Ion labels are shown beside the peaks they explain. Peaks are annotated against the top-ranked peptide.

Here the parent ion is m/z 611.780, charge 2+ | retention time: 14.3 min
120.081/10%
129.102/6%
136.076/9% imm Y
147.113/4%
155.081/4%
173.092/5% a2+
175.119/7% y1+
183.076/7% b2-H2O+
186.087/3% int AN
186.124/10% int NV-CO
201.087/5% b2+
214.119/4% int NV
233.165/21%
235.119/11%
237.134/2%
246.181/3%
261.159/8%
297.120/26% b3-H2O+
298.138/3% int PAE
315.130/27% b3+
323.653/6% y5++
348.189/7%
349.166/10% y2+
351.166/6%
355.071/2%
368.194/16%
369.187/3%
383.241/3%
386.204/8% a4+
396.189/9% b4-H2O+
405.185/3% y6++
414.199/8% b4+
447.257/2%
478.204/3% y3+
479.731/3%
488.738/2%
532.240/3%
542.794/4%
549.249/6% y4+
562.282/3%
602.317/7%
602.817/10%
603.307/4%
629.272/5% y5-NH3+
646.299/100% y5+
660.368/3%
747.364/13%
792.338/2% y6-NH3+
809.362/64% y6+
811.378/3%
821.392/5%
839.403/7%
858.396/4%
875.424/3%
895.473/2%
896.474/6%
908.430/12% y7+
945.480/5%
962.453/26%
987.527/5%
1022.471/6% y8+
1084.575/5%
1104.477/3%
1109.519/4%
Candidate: EANVYPAEC[+71.0371]R, probability 90%
Modified residues: propionamide on C9
Molecular formula: C51H79N15O18S
Calculated monoisotopic mass: 1221.5448 Da
Explained intensity: 59%
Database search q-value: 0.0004
Protein: DNA-directed RNA polymerase I subunit RPA2 (POLR1B, Q9H9Y6)
Location: 95-104
Neutral mass: 1221.545 Da
Order taken from the database: E1-A2

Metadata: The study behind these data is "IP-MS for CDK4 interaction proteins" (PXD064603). Source organism: Homo sapiens. Sample conditions: strain: HEK-293T; material: cells; genotype: Flag empty vector; treatment: anti-Flag immunoprecipitation; time: 48 h after transfection; extract: Flag M2-agarose pull-down, SDS-PAGE. The peptides result from digestion with trypsin. The instrument was Orbitrap Fusion Lumos, and the fragmentation method was HCD.